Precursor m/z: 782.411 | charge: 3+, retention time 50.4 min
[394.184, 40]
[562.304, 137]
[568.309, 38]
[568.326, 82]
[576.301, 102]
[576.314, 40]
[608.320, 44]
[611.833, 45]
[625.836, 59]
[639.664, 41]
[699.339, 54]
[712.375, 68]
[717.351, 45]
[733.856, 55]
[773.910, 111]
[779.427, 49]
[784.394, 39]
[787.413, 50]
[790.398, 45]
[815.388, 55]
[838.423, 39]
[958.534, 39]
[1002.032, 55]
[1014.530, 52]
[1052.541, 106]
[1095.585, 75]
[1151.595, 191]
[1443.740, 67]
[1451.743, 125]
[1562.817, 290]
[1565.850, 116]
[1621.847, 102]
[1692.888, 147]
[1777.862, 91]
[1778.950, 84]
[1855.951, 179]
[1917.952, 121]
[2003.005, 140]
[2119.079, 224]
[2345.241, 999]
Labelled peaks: y10 at 1095.585, y15^2 at 787.413, y20 at 2119.079, b5 at 568.326, b10 at 1014.530, b11 +H at 1151.595, b11^2 at 576.301, b12^2 +V at 625.836, b14 +NS at 1451.743, b16 +IG at 1621.847, b17 +A at 1692.888, b18 +Y at 1855.951, b19 +F at 2003.005, b15-H2O^2 at 773.910, b17-NH3^2 at 838.423, precursor at 2345.241
Top hit: IIGFHGFAGNHVNSIGAYFVPK (prob. 99%)
Mods: none; Formula: C112H161N29O27; Calculated monoisotopic mass: 2344.2117 Da; Cleavages seen: 11 of 21; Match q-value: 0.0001; From protein: Jacalin-related lectin 34 (JAL34, O04310); Protein positions: 375-396; Measured neutral mass: 2344.211 Da

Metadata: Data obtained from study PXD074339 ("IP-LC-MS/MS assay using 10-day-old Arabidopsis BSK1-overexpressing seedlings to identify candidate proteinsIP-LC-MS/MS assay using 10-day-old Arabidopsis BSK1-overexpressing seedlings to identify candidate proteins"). Organism: Arabidopsis thaliana. The sample: material: seedlings; time: 10 days; extract: anti-GFP immunoprecipitation. The peptides result from digestion with trypsin. Mass spectrometer timsTOF Pro, fragmentation CID.